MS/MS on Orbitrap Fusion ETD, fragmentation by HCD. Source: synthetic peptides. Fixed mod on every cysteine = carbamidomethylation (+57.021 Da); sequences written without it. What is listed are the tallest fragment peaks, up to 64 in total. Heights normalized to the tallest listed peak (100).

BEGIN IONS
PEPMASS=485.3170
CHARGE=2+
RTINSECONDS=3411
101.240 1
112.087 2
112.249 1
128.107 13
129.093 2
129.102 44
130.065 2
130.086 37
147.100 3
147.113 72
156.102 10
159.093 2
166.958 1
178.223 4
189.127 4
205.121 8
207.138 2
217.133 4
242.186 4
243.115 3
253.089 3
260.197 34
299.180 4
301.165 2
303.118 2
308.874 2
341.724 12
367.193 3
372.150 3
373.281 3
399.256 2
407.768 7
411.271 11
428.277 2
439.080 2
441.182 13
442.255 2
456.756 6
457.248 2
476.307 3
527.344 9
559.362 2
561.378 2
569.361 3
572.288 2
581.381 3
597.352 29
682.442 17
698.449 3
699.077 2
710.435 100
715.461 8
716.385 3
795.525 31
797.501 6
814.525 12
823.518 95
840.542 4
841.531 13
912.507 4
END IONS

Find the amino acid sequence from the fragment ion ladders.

The precursor appears at m/z 485.3170 with charge 2+; its neutral mass is 968.619 Da.

y ions read from the C-terminal end; the starting point is water plus a proton (19.018):
y1 147.113: +128.095 = K
y2 260.197: +113.084 = L/I
y3 373.281: +113.084 = L/I
y4 559.362: +186.081 = W
y5 715.461: +156.099 = R
y6 814.525: +99.064 = V
How far from the last y ion to MH+? 155.10 = L/I with the terminal +42.01

b series, N-terminal end first, starting from the mass of a proton (1.007):
b1 156.102: +155.095 = L/I with the terminal +42.01
b3 411.271: +255.169 = a gap that could be R + V
b4 597.352: +186.081 = W
b5 710.435: +113.083 = L/I
b6 823.518: +113.083 = L/I
Subtract the last b ion from the whole peptide (MH+, less water): 128.10 = K

So the match is [Acetyl]-LVRWLLK, and its mass works out to 968.617 Da. Note that the steps do not separate L from I.

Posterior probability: 85%
What each peak is: 112.087: imm R-17, 128.107: a1, 129.102: y1-18, 130.086: y1-17, 147.113: y1, 156.102: b1, 159.093: imm W, 242.186: y2-18, 260.197: y2, 299.180: b4^2, 373.281: y3, 399.256: y6-17^2, 407.768: y6^2, 411.271: b3, 442.255: internal VRW, 476.307: prec-18^2, 559.362: y4, 597.352: b4, 682.442: a5, 710.435: b5, 715.461: y5, 795.525: a6, 797.501: y6-17, 814.525: y6, 823.518: b6